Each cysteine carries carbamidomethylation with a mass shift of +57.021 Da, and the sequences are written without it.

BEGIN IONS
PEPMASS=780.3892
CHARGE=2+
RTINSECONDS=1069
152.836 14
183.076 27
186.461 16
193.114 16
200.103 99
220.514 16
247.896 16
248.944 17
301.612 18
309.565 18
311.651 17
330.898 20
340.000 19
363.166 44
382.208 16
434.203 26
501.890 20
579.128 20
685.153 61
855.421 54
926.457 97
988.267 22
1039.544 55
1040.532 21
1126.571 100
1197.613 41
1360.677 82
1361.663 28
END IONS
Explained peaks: no assignments
Peptide call: unassigned
Measured neutral mass: 1558.764 Da

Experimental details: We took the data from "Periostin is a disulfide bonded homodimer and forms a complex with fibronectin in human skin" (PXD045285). The sample originates from Homo sapiens. Recorded for this sample: material: dermal fibroblasts; fraction: gel band 6; extract: silver-stained gel band, in-gel tryptic digest. Proteins were subjected to digestion with trypsin. Instrument used: Orbitrap Eclipse. Fragmentation used: HCD.